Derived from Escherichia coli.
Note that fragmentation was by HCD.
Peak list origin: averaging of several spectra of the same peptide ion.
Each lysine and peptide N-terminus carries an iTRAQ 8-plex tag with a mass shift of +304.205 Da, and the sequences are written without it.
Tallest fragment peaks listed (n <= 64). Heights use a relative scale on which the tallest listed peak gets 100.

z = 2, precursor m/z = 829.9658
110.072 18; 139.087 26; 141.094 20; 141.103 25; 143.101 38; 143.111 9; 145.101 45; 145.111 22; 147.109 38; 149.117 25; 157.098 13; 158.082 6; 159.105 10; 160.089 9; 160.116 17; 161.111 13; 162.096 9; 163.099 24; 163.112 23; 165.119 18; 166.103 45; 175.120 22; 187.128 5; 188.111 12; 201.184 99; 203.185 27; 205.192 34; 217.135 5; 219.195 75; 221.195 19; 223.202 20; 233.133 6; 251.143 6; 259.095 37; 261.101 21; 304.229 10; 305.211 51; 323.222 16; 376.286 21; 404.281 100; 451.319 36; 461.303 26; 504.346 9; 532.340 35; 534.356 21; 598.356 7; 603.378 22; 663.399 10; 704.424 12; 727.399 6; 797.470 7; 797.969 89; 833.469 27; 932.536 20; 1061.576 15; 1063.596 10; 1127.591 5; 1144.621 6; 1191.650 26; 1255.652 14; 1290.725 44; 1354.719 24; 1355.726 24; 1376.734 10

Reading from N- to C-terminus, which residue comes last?
Lysine, i.e. K.

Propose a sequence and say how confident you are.
1. VGAATEVEM[Oxidation]K: confident, 99%

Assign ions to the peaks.
305.211 whole tag | 376.286 a1+ | 404.281 b1+ | 451.319 y1+ | 461.303 b2+ | 504.346 a3+ | 532.340 b3+ | 534.356 y2-CH4SO+ | 598.356 y2+ | 603.378 b4+ | 663.399 y3-CH4SO+ | 704.424 b5+ | 727.399 y3+ | 797.969 precursor-CH4SO++ | 833.469 b6+ | 932.536 b7+ | 1061.576 b8+ | 1063.596 y7-CH4SO+ | 1127.591 y7+ | 1144.621 b9-CH4SO+ | 1191.650 y9-CH4SO+ | 1255.652 y9+

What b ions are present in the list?
b1, b2, b3, b4, b5, b6, b7 and b8.